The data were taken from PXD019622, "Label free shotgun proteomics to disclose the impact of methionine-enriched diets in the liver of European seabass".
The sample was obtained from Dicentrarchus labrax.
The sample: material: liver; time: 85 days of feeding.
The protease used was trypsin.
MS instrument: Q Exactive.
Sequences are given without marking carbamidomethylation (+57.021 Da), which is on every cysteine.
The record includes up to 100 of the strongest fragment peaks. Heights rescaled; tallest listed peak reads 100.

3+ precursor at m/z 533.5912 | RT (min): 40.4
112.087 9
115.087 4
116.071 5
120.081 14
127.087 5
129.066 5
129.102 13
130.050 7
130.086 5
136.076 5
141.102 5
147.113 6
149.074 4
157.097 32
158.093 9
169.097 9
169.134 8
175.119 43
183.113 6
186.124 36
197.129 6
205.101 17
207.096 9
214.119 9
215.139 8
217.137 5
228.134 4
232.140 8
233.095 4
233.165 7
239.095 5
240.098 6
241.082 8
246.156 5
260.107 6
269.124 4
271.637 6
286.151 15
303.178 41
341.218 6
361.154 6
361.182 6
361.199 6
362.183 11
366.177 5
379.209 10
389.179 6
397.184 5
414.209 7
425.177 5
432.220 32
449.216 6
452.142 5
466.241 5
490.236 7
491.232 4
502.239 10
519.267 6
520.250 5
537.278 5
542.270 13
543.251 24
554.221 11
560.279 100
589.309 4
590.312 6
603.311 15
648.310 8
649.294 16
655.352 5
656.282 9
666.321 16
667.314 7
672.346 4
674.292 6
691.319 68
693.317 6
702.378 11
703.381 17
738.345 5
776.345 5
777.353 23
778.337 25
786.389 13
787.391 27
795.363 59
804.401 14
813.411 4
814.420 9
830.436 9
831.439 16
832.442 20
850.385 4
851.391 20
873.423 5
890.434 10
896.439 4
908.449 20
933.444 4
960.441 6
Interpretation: QIHSAEELMQEQR
Posterior probability: 99%
Close rivals: none found
PTMs: none
Matched intensity: 54%
Bond coverage: 10 of 12
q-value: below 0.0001
Protein: DnaJ homolog subfamily C member 3 (dnajc3a, A0A8P4KNF2)
Position in protein: 276-288
Taxon: Dicentrarchus labrax
Fragment matches: 560.279 (y4) | 691.319 (y5) | 795.363 (b7) | 175.119 (y1) | 303.178 (y2) | 432.220 (y3) | 778.337 (b7-NH3) | 543.251 (y4-NH3) | 777.353 (b7-H2O) | 908.449 (b8) | 666.321 (b6) | 649.294 (b6-NH3) | 286.151 (y2-NH3) | 804.401 (y6) | 786.389 (y6-H2O) | 542.270 (y4-H2O) | 362.183 (b3-NH3) | 379.209 (b3) | 890.434 (b8-H2O) | 158.093 (y1-NH3) | 112.087 (R-NH3 immonium) | 648.310 (b6-H2O) | 414.209 (y3-H2O) | 519.267 (b5-H2O) | 674.292 (y5-NH3) | 271.637 (y4-H2O++) | 361.199 (b3-H2O) | 389.179 (b7-H2O++) | 260.107 (internal MQ) | 449.216 (b4-NH3) | 520.250 (b9++) | 537.278 (b5) | 466.241 (b4) | 425.177 (internal HSAE) | 933.444 (y7)